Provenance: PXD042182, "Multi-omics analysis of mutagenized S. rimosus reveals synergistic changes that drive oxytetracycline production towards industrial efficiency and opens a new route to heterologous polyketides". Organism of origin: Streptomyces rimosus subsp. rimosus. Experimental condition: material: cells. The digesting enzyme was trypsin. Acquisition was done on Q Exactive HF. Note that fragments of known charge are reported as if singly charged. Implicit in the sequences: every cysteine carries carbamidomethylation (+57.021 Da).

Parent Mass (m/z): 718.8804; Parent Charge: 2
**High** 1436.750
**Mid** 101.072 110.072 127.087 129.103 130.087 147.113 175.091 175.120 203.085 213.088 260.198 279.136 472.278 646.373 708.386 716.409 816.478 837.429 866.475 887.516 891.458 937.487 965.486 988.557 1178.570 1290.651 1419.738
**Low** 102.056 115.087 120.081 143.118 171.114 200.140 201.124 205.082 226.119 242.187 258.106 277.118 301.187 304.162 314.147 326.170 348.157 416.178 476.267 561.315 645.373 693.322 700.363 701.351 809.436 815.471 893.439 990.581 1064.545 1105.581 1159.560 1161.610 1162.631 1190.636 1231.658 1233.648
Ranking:
* RVFASFEQPDLK - near certain
Mods: none; Elemental formula: C66H101N17O19; Theoretical neutral mass: 1435.7460 Da; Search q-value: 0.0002; Protein: Aminopeptidase N (pepN5, A0ABY3Z653); Position in protein: 139-150; Protein's organism: Streptomyces rimosus; Stretches of unproven order: R1-S5, P9-D10
Ions assigned:
1436.750 → p
965.486 → b8
260.198 → y2
837.429 → b7
129.103 → y1-H2O
147.113 → y1
472.278 → y4
101.072 → imm(Q)
937.487 → a8
130.087 → y1-NH3
708.386 → b6
1290.651 → b11
1159.560 → b10-H2O
120.081 → imm(F)
102.056 → imm(E)
326.170 → int. PDL
809.436 → a7
561.315 → b5
242.187 → y2-H2O